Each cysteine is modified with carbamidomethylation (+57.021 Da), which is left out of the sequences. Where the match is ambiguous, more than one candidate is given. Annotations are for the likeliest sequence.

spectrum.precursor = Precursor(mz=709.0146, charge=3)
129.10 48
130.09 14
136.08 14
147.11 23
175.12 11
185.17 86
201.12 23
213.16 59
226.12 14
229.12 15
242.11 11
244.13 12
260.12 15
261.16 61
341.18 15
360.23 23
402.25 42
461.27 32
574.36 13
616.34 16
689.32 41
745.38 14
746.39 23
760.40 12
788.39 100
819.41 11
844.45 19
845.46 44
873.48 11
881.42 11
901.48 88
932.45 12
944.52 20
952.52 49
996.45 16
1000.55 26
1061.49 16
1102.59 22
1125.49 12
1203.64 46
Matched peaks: [(147.11, "y1"), (261.16, "y2"), (360.23, "y3"), (461.27, "y4"), (574.36, "y5"), (881.42, "y7"), (996.45, "y8"), (1125.49, "y9"), (689.32, "b6"), (788.39, "b7"), (901.48, "b8"), (1000.55, "b9"), (129.10, "y1-H2O"), (130.09, "y1-NH3"), (244.13, "y2-NH3"), (932.45, "y8-CH4SO"), (1061.49, "y9-CH4SO"), (760.40, "a7"), (873.48, "a8"), (185.17, "internal-VI-CO"), (201.12, "internal-TV"), (213.16, "internal-VI"), (229.12, "internal-EV"), (136.08, "imm(Y)")]
Candidates, best first: {"KGPNYEVIVEDCM[Oxidation]LTVNK": "99%"}
Error: -0.5 ppm
Intensity explained: 67%
Residues the ladder does not order: K1-E6, C12-M13

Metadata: The study's record names Spodoptera frugiperda and Trichoplusia ni. Conditions of this sample: strain: Sf21; material: cells; extract: tryptic peptides, high pH reversed-phase prefractionated; method: MaxQuant Andromeda peak list, HCD FTMS. The protease here was trypsin. Where isotope peaks gave a fragment's charge, it was converted to its singly charged m/z.